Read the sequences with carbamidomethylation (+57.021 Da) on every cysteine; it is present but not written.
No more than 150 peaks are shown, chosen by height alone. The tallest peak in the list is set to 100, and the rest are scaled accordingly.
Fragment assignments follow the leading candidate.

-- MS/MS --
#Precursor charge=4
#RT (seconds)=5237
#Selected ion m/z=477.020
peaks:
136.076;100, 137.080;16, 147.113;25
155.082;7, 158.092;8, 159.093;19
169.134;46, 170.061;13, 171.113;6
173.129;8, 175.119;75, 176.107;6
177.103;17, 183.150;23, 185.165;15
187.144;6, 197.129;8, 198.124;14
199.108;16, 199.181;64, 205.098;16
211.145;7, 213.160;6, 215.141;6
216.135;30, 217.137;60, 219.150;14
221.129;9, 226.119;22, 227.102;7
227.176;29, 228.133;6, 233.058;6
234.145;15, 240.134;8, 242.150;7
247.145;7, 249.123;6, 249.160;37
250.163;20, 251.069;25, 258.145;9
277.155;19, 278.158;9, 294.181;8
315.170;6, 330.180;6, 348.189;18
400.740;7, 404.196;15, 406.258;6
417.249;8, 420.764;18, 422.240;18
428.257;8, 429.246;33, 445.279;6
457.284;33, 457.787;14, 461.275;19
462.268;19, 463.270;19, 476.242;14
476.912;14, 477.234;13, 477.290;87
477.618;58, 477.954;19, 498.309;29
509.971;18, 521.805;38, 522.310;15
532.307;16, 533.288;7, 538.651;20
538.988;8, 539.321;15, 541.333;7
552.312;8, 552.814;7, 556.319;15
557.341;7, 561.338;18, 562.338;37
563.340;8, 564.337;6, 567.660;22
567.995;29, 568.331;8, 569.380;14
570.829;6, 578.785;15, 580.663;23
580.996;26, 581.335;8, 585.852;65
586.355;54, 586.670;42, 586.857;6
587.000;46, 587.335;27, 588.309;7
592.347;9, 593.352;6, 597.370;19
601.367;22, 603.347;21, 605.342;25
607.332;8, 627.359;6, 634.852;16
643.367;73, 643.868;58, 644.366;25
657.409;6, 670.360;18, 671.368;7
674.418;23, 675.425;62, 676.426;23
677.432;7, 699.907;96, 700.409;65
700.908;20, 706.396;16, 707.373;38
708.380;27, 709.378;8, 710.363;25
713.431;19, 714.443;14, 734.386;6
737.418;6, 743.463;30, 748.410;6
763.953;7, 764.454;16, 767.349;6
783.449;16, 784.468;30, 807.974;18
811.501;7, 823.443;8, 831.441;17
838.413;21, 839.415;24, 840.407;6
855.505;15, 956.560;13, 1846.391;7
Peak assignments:
  175.12 y1 +R
  417.25 y3 +IE
  400.74 y6(2+) +INR
  457.28 y7(2+) +L
  521.81 y8(2+) +E
  585.85 y9(2+) +K
  643.37 y10(2+) +D
  429.25 y10(3+)
  699.91 y11(2+) +I
  763.95 y12(2+) +K
  538.65 y13(3+) +S
  567.66 y14(3+) +S
  586.67 y15(3+) +G
  205.10 b2 +FG
  158.09 y1-NH3
  556.32 y4-NH3
  670.36 y5-NH3
  783.45 y6-NH3
  634.85 y10-NH3(2+)
  177.10 a2
  457.79 y7(2+) iso1
  522.31 y8(2+) iso1
  538.99 y13(3+) iso1
  568.00 y14(3+) iso1
  568.33 y14(3+) iso2
  586.36 y9(2+) iso1
  586.86 y9(2+) iso2
  587.00 y15(3+) iso1
  587.34 y15(3+) iso2
  643.87 y10(2+) iso1
  644.37 y10(2+) iso2
  671.37 y5-NH3 iso1
  700.41 y11(2+) iso1
  700.91 y11(2+) iso2
Leading candidate: FGSSKIDKELINRIER - 99%
Modifications: none
Elemental formula: C83H141N25O26
Calculated mass: 1904.0480 Da
Backbone bonds with an ion: 12 of 15
From protein: Tryptophan--tRNA ligase, cytoplasmic (WARS1, P23381)
Taxon: Homo sapiens

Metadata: Biological source: Homo sapiens. Experimental condition: material: colon mucosa biopsy (sigmoid); clinical group: ulcerative colitis (non-inflamed tissue); method: nanoLC C18, Q Exactive Plus, positive DDA, label-free. Protein digestion was performed with trypsin. MS/MS fragmentation: HCD.